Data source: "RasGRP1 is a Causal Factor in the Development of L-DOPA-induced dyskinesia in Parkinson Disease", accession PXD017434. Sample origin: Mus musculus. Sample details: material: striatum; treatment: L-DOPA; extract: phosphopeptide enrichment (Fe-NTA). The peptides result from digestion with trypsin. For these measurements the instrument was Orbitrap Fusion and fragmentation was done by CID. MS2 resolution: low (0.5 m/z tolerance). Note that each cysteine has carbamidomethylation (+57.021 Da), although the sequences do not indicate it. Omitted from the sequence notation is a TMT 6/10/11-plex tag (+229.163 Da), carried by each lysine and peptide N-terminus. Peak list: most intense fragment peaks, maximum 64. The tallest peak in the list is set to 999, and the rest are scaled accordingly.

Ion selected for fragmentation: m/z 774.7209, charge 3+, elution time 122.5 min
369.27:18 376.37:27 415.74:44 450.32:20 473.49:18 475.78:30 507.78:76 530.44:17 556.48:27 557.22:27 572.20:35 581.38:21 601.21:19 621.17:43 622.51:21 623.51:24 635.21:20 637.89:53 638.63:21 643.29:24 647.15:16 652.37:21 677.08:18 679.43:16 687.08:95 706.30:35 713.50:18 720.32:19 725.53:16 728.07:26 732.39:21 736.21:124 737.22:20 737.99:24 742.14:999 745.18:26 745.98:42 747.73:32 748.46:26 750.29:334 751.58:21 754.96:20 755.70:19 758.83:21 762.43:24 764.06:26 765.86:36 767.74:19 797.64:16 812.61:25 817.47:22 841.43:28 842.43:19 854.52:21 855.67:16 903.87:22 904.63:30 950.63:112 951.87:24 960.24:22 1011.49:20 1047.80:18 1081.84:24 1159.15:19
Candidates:
1. KQDS[+79.9663]DEMPFGCIK - 0.99
Modifications: phosphorylation on S4
Theoretical neutral mass: 2321.1405 Da
Error: +0.1 ppm
Bond coverage: 3 of 12
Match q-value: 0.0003
Source protein: E3 ubiquitin-protein ligase TTC3 (Ttc3, O88196)
Location: 1006-1018
Protein's organism: Mus musculus
Neutral mass: 2321.141 Da
Order taken from the database: K1-E6, P8-I12
What each peak is: parent-H3PO4+++ at 742.14 | y6+ at 950.63 | b7++ at 687.08 | b5-H3PO4++ at 507.78 | b7-H3PO4++ at 637.89 | y1+ at 376.37 | b3-H2O+ at 812.61 | y7+ at 1081.84 | b4-H3PO4++ at 450.32